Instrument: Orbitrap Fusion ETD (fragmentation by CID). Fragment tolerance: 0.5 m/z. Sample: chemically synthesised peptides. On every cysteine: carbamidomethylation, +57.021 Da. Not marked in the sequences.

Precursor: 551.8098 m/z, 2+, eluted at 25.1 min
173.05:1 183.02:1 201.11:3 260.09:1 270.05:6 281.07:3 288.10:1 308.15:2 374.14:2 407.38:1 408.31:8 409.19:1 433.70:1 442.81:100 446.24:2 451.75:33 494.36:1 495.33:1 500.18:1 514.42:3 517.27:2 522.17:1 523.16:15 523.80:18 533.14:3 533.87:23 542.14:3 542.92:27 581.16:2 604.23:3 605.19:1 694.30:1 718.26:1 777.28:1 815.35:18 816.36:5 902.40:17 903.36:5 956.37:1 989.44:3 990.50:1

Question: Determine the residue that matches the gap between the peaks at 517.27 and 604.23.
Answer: Delta = 86.96; match: serine (S) (residue mass 87.03).

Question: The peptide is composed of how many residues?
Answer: Length: 11 residues.

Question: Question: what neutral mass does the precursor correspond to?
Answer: That works out to 1101.605 Da: (m/z − 1.00728) × 2.

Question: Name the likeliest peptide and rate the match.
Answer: LSSPNSASVLK, probability 0.99

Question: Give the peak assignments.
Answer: 201.11 (b2), 270.05 (b3-H2O), 408.31 (y8^2), 442.81 (y9-H2O^2), 446.24 (y4), 451.75 (y9^2), 517.27 (y5), 542.92 (parent-H2O^2), 604.23 (y6), 605.19 (y6 M+1), 815.35 (y8), 816.36 (y8 M+1), 902.40 (y9), 903.36 (y9 M+1), 989.44 (y10), 990.50 (y10 M+1)

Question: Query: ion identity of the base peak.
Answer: The annotation at m/z 442.81 is y9-H2O^2, which stands for the last 9 residues (SPNSASVLK), charge 2+ after loss of water.

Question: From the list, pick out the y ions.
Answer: y4, y5, y6, y8, y9 and y10.

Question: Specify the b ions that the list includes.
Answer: b2.

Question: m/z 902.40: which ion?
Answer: m/z 902.40 is due to y9, that is, the last 9 residues (SPNSASVLK), charge 1+.